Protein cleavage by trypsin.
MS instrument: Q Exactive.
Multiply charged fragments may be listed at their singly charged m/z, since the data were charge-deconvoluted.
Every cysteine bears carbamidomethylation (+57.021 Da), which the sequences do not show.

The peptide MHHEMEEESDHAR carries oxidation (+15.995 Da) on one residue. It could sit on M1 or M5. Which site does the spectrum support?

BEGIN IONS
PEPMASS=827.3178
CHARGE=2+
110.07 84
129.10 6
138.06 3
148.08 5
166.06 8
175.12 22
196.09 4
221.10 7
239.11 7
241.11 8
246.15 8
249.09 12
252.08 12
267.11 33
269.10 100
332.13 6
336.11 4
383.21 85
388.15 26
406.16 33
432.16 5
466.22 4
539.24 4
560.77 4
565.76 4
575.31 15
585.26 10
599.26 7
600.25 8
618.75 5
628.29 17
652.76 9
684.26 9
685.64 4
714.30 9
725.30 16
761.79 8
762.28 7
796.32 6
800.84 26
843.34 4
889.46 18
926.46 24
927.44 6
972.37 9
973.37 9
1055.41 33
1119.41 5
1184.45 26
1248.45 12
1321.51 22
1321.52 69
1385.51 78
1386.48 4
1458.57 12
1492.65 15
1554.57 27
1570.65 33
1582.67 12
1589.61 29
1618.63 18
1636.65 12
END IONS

A fit to b2 at 269.10, b3 at 406.16 and y11 at 1385.51 is obtained with M5 and not with M1. The modification is assigned to M5: MHHEM(+15.99)EEESDHAR.

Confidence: 90%
Annotation: {"175.12": "y1 +R", "246.15": "y2 +A", "383.21": "y3 +H", "585.26": "y5 +SD", "714.30": "y6 +E", "843.34": "y7 +E", "1119.41": "y9 +M(+15.99)E", "1248.45": "y10 +E", "1385.51": "y11 +H", "761.79": "y12++ +H", "269.10": "b2 +MH", "406.16": "b3 +H", "1321.52": "y11-CH4SO", "684.26": "y11-H2O++", "1458.57": "y12-CH4SO", "388.15": "b3-H2O", "241.11": "a2", "239.11": "internal-HE-CO", "249.09": "internal-HE-H2O", "267.11": "internal-HE", "110.07": "immonium H"}